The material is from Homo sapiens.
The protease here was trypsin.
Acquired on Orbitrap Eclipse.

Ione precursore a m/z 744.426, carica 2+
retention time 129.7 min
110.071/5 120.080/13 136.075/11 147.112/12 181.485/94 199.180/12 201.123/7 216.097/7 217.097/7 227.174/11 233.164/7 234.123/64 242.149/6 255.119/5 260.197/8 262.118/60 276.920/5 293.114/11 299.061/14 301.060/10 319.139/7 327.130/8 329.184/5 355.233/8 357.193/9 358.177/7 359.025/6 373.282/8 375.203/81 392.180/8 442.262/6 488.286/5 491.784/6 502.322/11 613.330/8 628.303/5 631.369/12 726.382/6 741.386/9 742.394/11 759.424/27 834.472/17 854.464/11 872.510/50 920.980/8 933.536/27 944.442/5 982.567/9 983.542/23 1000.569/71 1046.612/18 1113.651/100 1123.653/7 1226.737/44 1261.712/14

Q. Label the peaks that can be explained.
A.
  1113.651 y9
  375.203 b3
  1000.569 y8
  234.123 a2
  262.118 b2
  872.510 y7
  1226.737 y10
  759.424 y6
  983.542 y8-NH3
  120.080 Imm-F
  199.180 internal-LL-CO
  631.369 y5
  147.112 y1
  742.394 y6-NH3
  502.322 y4
  227.174 internal-LL
  982.567 y8-H2O
  357.193 b3-H2O
  260.197 y2
  355.233 internal-LLQ
  373.282 y3
  358.177 b3-NH3
  491.784 y8-H2O++
  242.149 internal-LQ
  488.286 b4

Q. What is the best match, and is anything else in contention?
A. {"NFLLQLQEELLK": 0.99}